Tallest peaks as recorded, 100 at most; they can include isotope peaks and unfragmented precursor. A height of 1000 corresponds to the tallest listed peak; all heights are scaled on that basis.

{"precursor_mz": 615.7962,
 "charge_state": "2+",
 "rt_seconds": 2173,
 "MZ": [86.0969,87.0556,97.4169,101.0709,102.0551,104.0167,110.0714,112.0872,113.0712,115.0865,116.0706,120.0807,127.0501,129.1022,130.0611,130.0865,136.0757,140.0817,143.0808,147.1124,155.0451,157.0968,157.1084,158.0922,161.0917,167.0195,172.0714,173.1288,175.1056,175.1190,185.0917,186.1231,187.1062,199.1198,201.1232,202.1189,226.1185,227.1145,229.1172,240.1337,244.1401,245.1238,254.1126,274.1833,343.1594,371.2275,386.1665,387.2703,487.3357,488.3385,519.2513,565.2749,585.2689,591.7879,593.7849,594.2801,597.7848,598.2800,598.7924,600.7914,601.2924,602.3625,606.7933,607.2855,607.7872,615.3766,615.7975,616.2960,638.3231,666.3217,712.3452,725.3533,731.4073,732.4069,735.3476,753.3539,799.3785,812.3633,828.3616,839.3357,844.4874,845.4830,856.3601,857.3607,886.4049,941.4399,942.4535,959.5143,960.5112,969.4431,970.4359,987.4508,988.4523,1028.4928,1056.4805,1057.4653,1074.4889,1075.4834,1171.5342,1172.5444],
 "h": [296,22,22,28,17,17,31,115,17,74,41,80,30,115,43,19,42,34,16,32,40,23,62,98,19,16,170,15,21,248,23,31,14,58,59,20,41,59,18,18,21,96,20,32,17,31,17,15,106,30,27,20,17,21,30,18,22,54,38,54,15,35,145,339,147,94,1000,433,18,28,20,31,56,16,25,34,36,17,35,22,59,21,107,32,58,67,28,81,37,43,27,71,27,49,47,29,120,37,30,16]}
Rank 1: RSTSSFSCLSR
Certainty: 99%
Runners-up: none
Calculated mass: 1229.5823 Da | Precursor error: -3.6 ppm | Share of listed intensity explained: 64% | Bond coverage: 10 of 10 | Protein: Keratin, type II cytoskeletal 2 epidermal (KRT2, P35908) | Residues: 35-45 | Species: Homo sapiens | Measured neutral mass: 1229.578 Da | Order not fixed by the main ion series: none
Marked peaks:
- 86.0969: L/I immonium
- 112.0872: R-NH3 immonium
- 120.0807: F immonium
- 157.1084: y1-H2O
- 158.0922: y1-NH3
- 173.1288: int LS-CO
- 175.1190: y1
- 201.1232: int LS
- 227.1145: b2-NH3
- 244.1401: b2
- 245.1238: y2-NH3
- 519.2513: b5
- 565.2749: y5
- 606.7933: prec-H2O 2+
- 607.2855: prec-NH3 2+
- 607.7872: prec-NH3 2+ M+1
- 615.7975: prec 2+
- 616.2960: prec 2+ M+1
- 638.3231: a6
- 666.3217: b6
- 712.3452: y6
- 725.3533: a7
- 735.3476: b7-H2O
- 753.3539: b7
- 799.3785: y7
- 828.3616: a8
- 839.3357: b8-NH3
- 856.3601: b8
- 857.3607: b8 M+1
- 886.4049: y8
- 969.4431: b9
- 987.4508: y9
- 988.4523: y9 M+1
- 1056.4805: b10
- 1057.4653: y10-NH3
- 1074.4889: y10
- 1075.4834: y10 M+1

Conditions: The biological source of the sample is Arabidopsis thaliana. The sample: treatment: bait: anti-FLAG immunoprecipitation; extract: anti-FLAG immunoprecipitate. Digestion: trypsin. MS2 spectra: HCD, acquired on Q Exactive.